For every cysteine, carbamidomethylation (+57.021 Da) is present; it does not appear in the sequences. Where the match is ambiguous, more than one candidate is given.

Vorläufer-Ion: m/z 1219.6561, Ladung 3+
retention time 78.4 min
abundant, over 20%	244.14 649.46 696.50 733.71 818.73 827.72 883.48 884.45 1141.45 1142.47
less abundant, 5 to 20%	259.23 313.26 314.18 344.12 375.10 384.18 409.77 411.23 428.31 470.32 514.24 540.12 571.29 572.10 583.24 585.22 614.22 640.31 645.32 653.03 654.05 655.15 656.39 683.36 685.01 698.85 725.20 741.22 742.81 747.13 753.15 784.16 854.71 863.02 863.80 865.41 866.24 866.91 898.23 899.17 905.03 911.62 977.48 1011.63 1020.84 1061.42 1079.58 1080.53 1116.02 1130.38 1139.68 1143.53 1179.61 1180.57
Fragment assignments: 244.14 y2, 259.23 y5++, 313.26 a3, 375.10 y3, 470.32 b4, 571.29 y11++, 649.46 b12++, 683.36 b6, 696.50 y13++, 698.85 b13++, 741.22 y7, 827.72 b16++, 863.02 b17++, 883.48 b8, 977.48 b19++, 1011.63 b20-H2O++, 1020.84 b20++, 1079.58 b10, 1080.53 b10 isotope, 1141.45 y11, 1142.47 y11 isotope
Best candidate: KLVENVSLPVFAVSLGAVESILSYPATMSHAAMPK
Estimated confidence: confident
Modifications: none | Chemical formula: C166H270N40O48S2 | Intensity explained: 47% | Backbone bonds with an ion: 16 of 34 | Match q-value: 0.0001 | Protein match: Cystathionine beta-lyase MetC (metC, O31632) | Protein positions: 314-348 | Organism: Bacillus subtilis | Observed mass: 3655.946 Da

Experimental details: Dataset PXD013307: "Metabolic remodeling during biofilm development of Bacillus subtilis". Sample from Bacillus subtilis subsp. subtilis NCIB 3610 = ATCC 6051 = DSM 10. Sample conditions: strain: NCIB 3610; material: pellicle biofilm cells; time: 32 h. Peptides were produced with trypsin as the protease. The data were collected using HCD fragmentation. Fragment m/z values are accurate only to about 0.5.